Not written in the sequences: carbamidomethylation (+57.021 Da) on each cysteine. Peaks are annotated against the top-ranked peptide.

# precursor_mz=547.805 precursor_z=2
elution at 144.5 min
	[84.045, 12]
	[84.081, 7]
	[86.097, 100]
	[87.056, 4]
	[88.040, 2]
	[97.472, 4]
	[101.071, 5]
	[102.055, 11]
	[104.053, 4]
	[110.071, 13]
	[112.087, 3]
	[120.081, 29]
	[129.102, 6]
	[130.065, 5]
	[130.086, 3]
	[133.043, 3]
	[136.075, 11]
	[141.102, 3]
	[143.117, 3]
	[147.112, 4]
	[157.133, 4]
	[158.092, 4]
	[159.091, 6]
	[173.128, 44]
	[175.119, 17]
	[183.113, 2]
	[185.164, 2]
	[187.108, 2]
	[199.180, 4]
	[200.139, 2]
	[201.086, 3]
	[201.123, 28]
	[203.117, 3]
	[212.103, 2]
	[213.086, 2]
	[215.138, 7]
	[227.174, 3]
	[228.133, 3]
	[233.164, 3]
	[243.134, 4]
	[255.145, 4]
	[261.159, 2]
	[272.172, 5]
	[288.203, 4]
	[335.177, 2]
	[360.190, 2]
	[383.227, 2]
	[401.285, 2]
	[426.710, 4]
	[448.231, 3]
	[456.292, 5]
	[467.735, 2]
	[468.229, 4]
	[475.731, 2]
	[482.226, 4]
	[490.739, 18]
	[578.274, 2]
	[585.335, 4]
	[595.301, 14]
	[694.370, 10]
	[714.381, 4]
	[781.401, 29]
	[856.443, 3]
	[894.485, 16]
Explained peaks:
* 175.119 = y1 +R
* 288.203 = y2 +L
* 448.231 = y3 +C
* 595.301 = y4 +F
* 694.370 = y5 +V
* 781.401 = y6 +S
* 894.485 = y7 +L
* 201.123 = b2 +SL
* 158.092 = y1-NH3
* 578.274 = y4-NH3
* 183.113 = b2-H2O
* 383.227 = b4-H2O
* 173.128 = a2
* 187.108 = internal-SV
* 199.180 = internal-LL-CO
* 227.174 = internal-LL
* 86.097 = imm. L/I
* 112.087 = imm. R-NH3
* 120.081 = imm. F
* 133.043 = imm. C(cam)
Proposed sequence: SLLSVFCLR - 99%
Mods: only the fixed ones; Molecular formula: C49H83N13O13S; Bonds covered: 7 of 8; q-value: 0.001; From protein: Leucine-rich PPR motif-containing protein, mitochondrial (Lrpprc, Q6PB66); Location: 1283-1291; Protein's organism: Mus musculus; Measured neutral mass: 1093.595 Da

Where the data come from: This one is from Mus musculus. The sample: genotype: wild type. Protease: trypsin. Fragmentation was carried out by HCD, with Q Exactive Plus as the instrument.